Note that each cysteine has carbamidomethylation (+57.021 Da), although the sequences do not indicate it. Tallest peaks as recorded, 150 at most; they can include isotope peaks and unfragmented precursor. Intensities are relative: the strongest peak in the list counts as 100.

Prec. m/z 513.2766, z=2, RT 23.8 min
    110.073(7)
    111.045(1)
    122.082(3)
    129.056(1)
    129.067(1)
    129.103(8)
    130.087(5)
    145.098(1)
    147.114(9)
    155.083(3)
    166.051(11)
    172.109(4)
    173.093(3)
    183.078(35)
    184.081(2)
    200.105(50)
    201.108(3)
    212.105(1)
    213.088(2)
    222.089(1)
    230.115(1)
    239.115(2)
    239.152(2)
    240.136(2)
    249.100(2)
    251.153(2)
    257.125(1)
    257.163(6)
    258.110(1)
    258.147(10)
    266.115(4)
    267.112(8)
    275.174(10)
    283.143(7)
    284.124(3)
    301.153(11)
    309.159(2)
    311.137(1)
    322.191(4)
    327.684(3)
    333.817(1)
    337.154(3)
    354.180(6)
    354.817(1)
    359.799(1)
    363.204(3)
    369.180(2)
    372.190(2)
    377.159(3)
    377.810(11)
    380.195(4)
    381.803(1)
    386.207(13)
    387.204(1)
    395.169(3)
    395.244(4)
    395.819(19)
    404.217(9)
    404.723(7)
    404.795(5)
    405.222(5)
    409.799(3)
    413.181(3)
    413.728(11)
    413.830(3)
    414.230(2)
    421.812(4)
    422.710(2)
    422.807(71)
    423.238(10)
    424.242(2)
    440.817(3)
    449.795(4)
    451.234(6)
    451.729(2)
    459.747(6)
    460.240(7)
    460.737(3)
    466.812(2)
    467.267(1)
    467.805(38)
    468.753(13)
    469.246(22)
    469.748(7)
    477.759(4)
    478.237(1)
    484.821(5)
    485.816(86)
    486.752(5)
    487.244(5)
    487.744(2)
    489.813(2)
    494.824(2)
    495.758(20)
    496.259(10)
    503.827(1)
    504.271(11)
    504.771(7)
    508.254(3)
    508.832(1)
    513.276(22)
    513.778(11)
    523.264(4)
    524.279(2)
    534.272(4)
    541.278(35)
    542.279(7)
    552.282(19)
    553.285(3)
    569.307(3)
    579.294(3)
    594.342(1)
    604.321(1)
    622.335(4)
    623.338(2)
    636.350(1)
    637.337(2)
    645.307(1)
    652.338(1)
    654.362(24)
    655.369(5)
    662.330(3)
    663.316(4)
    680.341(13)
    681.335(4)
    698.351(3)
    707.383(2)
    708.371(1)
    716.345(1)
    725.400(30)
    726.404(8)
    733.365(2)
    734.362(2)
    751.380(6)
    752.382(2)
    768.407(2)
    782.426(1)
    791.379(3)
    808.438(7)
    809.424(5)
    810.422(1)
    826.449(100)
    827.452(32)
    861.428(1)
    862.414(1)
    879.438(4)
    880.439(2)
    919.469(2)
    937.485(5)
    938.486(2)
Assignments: 147.114 = y1+ +K, 275.174 = y2+ +Q, 404.217 = y3+ +E, 541.278 = y4+ +H, 654.362 = y5+ +L, 327.684 = y5++, 725.400 = y6+ +A, 363.204 = y6++, 826.449 = y7+ +T, 413.728 = y7++, 477.759 = y8++ +Q, 200.105 = b2+ +AQ, 301.153 = b3+ +T, 372.190 = b4+ +A, 622.335 = b6+ +LH, 751.380 = b7+ +E, 879.438 = b8+ +Q, 129.103 = y1-H2O+, 130.087 = y1-NH3+, 257.163 = y2-H2O+, 258.147 = y2-NH3+, 386.207 = y3-H2O+, 523.264 = y4-H2O+, 636.350 = y5-H2O+, 637.337 = y5-NH3+, 707.383 = y6-H2O+, 708.371 = y6-NH3+, 808.438 = y7-H2O+, 809.424 = y7-NH3+, 937.485 = y8-NH3+, 468.753 = y8-H2O++, 469.246 = y8-NH3++, 183.078 = b2-NH3+, 283.143 = b3-H2O+, 284.124 = b3-NH3+, 354.180 = b4-H2O+, 467.267 = b5-H2O+, 604.321 = b6-H2O+, 733.365 = b7-H2O+, 861.428 = b8-H2O+, 862.414 = b8-NH3+, 172.109 = a2+, 594.342 = a6+, 504.271 = precursor-H2O++, 513.276 = precursor++, 145.098 = internal TA-CO, 155.083 = internal TA-H2O, 173.093 = internal TA, 212.105 = internal QT-H2O, 230.115 = internal QT, 239.115 = internal HE-CO, 249.100 = internal HE-H2O, 251.153 = internal LH, 258.110 = internal EQ, 267.112 = internal HE, 322.191 = internal ALH, 377.159 = internal HEQ-H2O, 380.195 = internal LHE, 395.169 = internal HEQ, 423.238 = internal TALH, 451.234 = internal ALHE, 508.254 = internal LHEQ, 110.073 = immonium H, 184.081 = b2-NH3+ 13C, 201.108 = b2+ 13C, 405.222 = y3+ 13C, 414.230 = y7++ 13C, 424.242 = internal TALH 13C, 469.748 = y8-NH3++ 13C, 504.771 = precursor-H2O++ 13C, 513.778 = precursor++ 13C, 542.279 = y4+ 13C, 623.338 = b6+ 13C, 655.369 = y5+ 13C, 726.404 = y6+ 13C, 734.362 = b7-H2O+ 13C, 752.382 = b7+ 13C, 810.422 = y7-NH3+ 13C, 827.452 = y7+ 13C, 880.439 = b8+ 13C, 938.486 = y8-NH3+ 13C
Matches:
1. AQTALHEQK (0.99)
Mods: none
Molecular formula: C43H72N14O15
Theoretical neutral mass: 1024.5302 Da
Error: +8.3 ppm
From protein: CUGBP Elav-like family member 5 (CELF5, Q8N6W0)
Organism: Homo sapiens
Stretches of unproven order: none

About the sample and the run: The sample derives from Homo sapiens. Protease used: trypsin. MS/MS fragmentation: HCD.